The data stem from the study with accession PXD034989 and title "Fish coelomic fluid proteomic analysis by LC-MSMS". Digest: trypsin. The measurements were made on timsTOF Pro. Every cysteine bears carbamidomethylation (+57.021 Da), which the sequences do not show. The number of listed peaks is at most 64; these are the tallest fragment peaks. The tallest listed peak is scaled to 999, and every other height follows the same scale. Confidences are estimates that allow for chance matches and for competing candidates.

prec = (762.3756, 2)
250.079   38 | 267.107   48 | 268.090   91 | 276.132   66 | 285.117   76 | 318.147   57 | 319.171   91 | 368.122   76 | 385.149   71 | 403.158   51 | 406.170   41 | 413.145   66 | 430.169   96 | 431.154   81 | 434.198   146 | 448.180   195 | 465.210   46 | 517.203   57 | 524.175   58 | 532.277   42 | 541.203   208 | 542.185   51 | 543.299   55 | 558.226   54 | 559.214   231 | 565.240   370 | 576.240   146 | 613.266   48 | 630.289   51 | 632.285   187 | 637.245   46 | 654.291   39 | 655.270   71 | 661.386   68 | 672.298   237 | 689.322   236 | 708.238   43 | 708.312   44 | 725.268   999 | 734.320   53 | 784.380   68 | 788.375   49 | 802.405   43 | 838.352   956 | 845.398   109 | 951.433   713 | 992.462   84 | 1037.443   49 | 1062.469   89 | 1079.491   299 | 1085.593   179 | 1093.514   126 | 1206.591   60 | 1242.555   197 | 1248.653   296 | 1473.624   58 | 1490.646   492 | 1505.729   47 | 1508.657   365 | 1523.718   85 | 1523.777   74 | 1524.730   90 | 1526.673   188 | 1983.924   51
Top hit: GM[Oxidation]LLTFGGVPGDSEK (strong, 90%)
Formula: C66H106N16O23S
Calculated mass: 1522.7337 Da
Matched intensity: 8%
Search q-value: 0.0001
Order not fixed by the main ion series: G1-L3, G8-V9, P10-K15
Marked peaks: 318.147 b3; 532.277 b5; 632.285 y6; 788.375 y8; 845.398 y9; 992.462 y10; 1093.514 y11; 1206.591 y12